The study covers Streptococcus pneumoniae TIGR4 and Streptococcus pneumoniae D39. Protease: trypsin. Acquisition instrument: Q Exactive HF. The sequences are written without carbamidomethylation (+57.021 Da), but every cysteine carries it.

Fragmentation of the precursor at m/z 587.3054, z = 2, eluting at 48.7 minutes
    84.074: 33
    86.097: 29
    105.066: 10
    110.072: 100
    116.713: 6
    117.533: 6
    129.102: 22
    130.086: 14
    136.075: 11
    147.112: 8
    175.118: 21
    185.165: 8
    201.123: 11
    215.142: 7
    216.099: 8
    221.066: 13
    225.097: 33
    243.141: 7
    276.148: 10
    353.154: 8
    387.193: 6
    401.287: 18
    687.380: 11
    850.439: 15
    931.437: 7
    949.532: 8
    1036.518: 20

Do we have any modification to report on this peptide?
No modification to report.

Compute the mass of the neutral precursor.
A neutral mass of 1172.596 Da follows from (m/z − 1.00728) × 2.

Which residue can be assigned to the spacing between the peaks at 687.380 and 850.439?
Taking the difference yields 163.059, in agreement with tyrosine (Y), residue mass 163.063.

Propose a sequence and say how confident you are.
HSVYGNDILR
Estimated probability: 99%

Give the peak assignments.
imm(L/I) at 86.10, imm(H) at 110.07, imm(Y) at 136.08, y1 at 175.12, b2 at 225.10, y3 at 401.29, y6 at 687.38, y7 at 850.44

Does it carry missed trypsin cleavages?
No site was missed.

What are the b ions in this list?
b2.